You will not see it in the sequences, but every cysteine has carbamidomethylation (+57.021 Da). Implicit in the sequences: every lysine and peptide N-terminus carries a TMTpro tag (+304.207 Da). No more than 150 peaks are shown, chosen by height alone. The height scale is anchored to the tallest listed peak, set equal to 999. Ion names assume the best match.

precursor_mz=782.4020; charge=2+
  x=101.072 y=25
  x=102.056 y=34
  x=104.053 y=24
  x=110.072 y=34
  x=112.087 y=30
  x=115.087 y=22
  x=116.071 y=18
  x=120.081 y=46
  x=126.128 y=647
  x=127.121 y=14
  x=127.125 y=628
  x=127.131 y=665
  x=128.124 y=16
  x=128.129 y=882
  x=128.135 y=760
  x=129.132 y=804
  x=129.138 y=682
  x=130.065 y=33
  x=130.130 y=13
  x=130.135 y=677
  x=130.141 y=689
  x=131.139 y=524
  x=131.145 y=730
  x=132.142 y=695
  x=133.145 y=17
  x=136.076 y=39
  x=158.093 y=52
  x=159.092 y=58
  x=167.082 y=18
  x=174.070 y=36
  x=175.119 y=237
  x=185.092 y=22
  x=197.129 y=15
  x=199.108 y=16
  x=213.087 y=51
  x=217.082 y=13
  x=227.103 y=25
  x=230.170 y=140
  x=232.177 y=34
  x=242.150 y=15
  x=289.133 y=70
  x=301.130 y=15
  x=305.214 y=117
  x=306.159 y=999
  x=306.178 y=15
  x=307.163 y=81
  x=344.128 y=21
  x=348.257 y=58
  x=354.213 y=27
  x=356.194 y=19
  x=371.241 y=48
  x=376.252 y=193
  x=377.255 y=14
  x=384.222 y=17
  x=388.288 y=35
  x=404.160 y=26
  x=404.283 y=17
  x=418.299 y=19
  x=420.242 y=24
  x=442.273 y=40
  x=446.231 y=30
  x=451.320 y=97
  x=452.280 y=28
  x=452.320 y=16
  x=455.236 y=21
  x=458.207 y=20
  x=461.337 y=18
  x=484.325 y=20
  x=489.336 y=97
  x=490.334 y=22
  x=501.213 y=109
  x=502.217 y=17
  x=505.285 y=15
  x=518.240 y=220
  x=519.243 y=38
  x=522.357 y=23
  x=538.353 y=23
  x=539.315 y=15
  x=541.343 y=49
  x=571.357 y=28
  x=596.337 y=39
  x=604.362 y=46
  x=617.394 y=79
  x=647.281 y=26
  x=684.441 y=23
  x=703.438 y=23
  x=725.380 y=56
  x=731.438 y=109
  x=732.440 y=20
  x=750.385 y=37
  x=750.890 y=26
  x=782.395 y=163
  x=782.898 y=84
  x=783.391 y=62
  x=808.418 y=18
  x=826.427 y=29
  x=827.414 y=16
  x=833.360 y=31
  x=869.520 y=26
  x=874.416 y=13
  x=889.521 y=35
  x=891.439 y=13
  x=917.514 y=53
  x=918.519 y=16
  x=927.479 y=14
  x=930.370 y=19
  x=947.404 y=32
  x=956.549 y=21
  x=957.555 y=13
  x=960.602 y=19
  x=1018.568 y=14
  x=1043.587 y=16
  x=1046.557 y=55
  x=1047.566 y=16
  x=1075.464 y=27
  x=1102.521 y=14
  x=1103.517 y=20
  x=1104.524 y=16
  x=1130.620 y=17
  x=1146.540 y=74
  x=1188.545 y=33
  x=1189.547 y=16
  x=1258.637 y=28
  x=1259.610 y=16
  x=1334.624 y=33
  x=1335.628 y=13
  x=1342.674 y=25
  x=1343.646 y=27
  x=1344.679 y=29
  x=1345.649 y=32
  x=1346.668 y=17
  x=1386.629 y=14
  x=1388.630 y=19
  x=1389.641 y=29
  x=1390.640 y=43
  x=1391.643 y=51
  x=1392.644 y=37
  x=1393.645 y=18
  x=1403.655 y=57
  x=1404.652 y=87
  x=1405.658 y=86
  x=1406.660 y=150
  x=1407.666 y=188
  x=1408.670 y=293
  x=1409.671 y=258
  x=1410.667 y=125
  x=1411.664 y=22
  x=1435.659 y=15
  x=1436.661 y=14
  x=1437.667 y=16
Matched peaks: immonium Q 101.07, immonium E 102.06, immonium M 104.05, immonium R-NH3 112.09, tag reporter 126.13, tag reporter 127.12, tag reporter 127.13, tag reporter 127.13, tag reporter 128.12, tag reporter 128.13, tag reporter 128.14, tag reporter 129.13, tag reporter 129.14, tag reporter 130.13, tag reporter 130.14, tag reporter 130.14, tag reporter 131.14, tag reporter 131.15, tag reporter 132.14, tag reporter 133.15, y1-NH3+ 158.09, immonium W 159.09, y1+ 175.12, internal PD-CO 185.09, internal EP-CO 199.11, internal PD 213.09, internal EP 227.10, internal LQ 242.15, y2-NH3+ 289.13, internal NW 301.13, whole tag 305.21, y2+ 306.16, y2+ iso1 307.16, internal PDM 344.13, a1+ 348.26, internal LQN 356.19, b1+ 376.25, b1+ iso1 377.26, y3-NH3+ 404.16, a2+ 461.34, b2+ 489.34, y4-NH3+ 501.21, y4-NH3+ iso1 502.22, y4+ 518.24, y4+ iso1 519.24, b3+ 617.39, y5+ 647.28, a4+ 703.44, b4+ 731.44, b4+ iso1 732.44, precursor++ 782.40, precursor++ iso1 782.90, y6+ 833.36, a5+ 889.52, b5+ 917.51, b5+ iso1 918.52, y7-NH3+ 930.37, y7+ 947.40, a6+ 1018.57, b6+ 1046.56, b6+ iso1 1047.57, y8+ 1075.46, y9+ 1188.55, y9+ iso1 1189.55, b8+ 1258.64
Best match: ALQNWEPDMR
Certainty: 99%
Alternatives: n/a
Mass error: +3.7 ppm | Share of listed intensity explained: 78% | Neutral mass: 1562.789 Da | Order not fixed by the main ion series: P7-D8

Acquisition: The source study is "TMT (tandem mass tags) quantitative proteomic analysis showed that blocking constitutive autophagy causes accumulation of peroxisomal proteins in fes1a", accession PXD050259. Species of origin: Arabidopsis thaliana. The sample: material: seedlings; medium: MS solid medium. Protein cleavage by trypsin. Note that the data were acquired on Q Exactive HF with HCD fragmentation.